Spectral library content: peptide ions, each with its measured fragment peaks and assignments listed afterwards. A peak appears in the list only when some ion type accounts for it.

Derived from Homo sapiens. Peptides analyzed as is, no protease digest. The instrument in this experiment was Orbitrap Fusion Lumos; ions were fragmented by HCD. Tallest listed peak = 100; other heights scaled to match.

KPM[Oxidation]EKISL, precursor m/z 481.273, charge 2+
  (132.102, 26.64) "y1"
  (201.123, 21.47) "y2-H2O"
  (219.134, 100.00) "y2"
  (226.155, 13.65) "b2"
  (245.096, 8.64) "int PM[Oxidation]"
  (363.205, 16.26) "b6-H2O(2+)"
  (372.209, 15.64) "b6(2+)"
  (385.227, 13.23) "y7-CH4SO(2+)"
  (405.182, 5.81) "int M[Oxidation]EK"
  (406.721, 10.20) "b7-H2O(2+)"
  (407.216, 8.01) "b7-NH3(2+)"
  (415.725, 26.12) "b7(2+)"
  (417.226, 65.52) "y7(2+)"
  (438.236, 9.73) "b4-CH4SO"
  (449.274, 70.91) "prec-CH4SO(2+)"
  (472.268, 26.29) "prec-H2O(2+)"
  (472.761, 33.46) "prec-NH3(2+)"
  (502.233, 24.27) "b4"
  (566.330, 15.38) "b5-CH4SO"
  (589.356, 11.11) "y5"
  (615.317, 22.97) "int PM[Oxidation]EKI"
  (630.328, 37.90) "b5"
  (672.397, 6.25) "y6-CH4SO"
  (679.415, 33.05) "b6-CH4SO"
  (702.352, 9.46) "int PM[Oxidation]EKIS"
  (715.418, 9.26) "a6"
  (725.400, 16.65) "b6-H2O"
  (736.390, 10.59) "y6"
  (743.413, 41.65) "b6"
  (766.447, 6.55) "b7-CH4SO"
  (769.447, 38.20) "y7-CH4SO"
  (830.443, 9.17) "b7"
  (833.444, 55.39) "y7"
Certainty: 0.99